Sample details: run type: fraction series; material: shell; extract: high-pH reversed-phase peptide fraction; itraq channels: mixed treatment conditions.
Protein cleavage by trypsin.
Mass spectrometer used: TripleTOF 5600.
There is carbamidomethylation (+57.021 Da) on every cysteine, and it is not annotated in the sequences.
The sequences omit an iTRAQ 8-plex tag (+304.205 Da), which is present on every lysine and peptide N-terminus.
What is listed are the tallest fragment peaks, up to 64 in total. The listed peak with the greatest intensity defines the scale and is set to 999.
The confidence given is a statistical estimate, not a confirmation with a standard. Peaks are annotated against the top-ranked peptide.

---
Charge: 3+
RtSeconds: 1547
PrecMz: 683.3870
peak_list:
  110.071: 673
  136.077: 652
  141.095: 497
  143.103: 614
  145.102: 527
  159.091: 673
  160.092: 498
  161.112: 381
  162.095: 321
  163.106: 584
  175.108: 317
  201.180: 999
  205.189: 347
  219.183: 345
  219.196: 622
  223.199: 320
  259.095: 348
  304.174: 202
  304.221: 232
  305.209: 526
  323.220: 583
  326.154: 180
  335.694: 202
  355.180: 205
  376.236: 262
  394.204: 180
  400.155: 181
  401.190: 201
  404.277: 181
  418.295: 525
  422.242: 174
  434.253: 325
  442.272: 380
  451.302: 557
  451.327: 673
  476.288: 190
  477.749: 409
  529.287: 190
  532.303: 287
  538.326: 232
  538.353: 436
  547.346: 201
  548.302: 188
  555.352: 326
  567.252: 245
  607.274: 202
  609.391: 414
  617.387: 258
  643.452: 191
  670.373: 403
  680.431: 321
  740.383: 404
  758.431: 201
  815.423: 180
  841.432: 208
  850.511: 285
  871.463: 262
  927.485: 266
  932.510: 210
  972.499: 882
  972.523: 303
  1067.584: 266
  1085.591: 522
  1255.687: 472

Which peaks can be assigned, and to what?
* 972.499 = b6
* 110.071 = imm H
* 451.327 = y1
* 1085.591 = b7
* 1255.687 = b9
* 538.353 = y2
* 609.391 = y3
* 477.749 = b6-H2O++
* 670.373 = b3
* 442.272 = b1
* 555.352 = b2
* 680.431 = y4
* 1067.584 = b7-H2O
* 871.463 = b5
* 335.694 = b3++

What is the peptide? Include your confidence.
1. HIDSNTLLGIAASK (prob. 0.99)

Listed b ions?
b1, b2, b3, b5, b6, b7 and b9.

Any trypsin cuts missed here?
It has none.